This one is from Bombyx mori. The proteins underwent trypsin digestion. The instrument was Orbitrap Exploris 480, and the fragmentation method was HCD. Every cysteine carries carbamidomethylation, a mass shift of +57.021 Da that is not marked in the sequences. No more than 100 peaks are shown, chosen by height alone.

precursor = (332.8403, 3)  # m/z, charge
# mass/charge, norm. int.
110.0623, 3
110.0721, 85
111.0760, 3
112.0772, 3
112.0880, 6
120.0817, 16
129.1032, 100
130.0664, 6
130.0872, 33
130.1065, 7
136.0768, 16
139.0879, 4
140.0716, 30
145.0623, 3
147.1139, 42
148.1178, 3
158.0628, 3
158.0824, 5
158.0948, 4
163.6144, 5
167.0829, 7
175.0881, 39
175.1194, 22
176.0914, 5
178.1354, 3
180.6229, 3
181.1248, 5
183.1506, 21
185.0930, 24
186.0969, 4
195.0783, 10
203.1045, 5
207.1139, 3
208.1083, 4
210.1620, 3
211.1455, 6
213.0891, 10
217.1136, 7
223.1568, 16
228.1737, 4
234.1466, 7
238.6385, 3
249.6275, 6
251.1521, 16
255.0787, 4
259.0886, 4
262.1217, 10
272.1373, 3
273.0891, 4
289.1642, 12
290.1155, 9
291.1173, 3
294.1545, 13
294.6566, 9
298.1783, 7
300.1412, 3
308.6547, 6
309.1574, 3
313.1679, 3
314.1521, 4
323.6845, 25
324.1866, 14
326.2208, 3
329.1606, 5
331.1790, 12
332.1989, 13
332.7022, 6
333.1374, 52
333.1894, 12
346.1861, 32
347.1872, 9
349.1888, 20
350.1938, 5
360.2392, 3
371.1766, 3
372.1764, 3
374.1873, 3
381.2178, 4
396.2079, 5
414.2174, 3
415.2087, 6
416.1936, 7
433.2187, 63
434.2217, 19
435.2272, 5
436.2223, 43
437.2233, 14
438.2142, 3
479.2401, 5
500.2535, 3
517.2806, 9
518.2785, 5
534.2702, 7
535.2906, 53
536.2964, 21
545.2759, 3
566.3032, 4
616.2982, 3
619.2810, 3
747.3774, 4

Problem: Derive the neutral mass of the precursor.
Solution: That works out to 995.499 Da: (m/z − 1.00728) × 3.

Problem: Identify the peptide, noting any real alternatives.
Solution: HLNNHFSK
Confidence: 95%

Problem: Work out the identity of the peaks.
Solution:
imm. H	110.07
imm. H iso1	111.08
imm. F	120.08
y1-H2O	129.10
y1-NH3	130.09
y1-H2O iso1	130.11
y1	147.11
y1 iso1	148.12
a2	223.16
y2	234.15
b2	251.15
b5-NH3^2	300.14
b5^2	308.65
b5^2 iso1	309.16
y3	381.22
b4	479.24
b5	616.30

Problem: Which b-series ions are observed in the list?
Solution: b2, b4 and b5.

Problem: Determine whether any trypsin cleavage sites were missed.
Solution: None were missed.